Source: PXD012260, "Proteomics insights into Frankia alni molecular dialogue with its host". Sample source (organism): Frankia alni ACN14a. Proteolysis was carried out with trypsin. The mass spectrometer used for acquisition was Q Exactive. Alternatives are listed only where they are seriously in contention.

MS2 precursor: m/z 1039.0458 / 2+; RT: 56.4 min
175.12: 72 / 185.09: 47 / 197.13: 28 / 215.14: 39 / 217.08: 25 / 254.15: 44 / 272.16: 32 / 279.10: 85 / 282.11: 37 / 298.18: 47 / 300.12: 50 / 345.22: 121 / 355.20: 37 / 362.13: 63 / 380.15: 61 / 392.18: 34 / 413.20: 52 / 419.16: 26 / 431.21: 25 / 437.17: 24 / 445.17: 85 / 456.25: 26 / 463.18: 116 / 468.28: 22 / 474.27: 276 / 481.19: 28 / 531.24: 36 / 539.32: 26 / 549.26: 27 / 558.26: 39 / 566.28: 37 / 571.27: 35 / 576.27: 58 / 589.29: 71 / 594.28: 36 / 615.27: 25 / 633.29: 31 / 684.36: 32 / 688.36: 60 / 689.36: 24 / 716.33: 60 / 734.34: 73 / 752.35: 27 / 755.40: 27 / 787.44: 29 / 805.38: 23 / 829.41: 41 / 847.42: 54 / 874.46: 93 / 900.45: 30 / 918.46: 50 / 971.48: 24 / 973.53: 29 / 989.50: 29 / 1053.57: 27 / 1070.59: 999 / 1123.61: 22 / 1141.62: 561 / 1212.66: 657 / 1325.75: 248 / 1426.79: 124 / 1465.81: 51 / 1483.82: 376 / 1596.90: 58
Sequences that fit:
* YDTTLGTLAAPVSVVDEGIR	99%
Elemental formula: C91H149N23O32; Monoisotopic mass: 2076.0739 Da; Protein match: Glyceraldehyde-3-phosphate dehydrogenase A (gapA, Q0RH05); Taxon: Frankia alni; Observed mass: 2076.077 Da
Peak labels: y1 = 175.12, PV internal = 197.13, TL internal = 215.14, DT internal = 217.08, TLG-H2O internal = 254.15, TLG internal = 272.16, b2 = 279.10, y3 = 345.22, APVS internal = 355.20, b3-H2O = 362.13, b3 = 380.15, DTTL internal = 431.21, b4-H2O = 463.18, y4 = 474.27, b4 = 481.19, a5 = 566.28, b5-H2O = 576.27, y5 = 589.29, b5 = 594.28, b6-H2O = 633.29, y6 = 688.36, b7-H2O = 734.34, b7 = 752.35, y7 = 787.44, b8-H2O = 847.42, y8 = 874.46, b9-H2O = 918.46, y9 = 973.53, b10-H2O = 989.50, y10 = 1070.59, y11-H2O = 1123.61, y11 = 1141.62, y12 = 1212.66, y13 = 1325.75, y14 = 1426.79, y15-H2O = 1465.81, y15 = 1483.82, y16 = 1596.90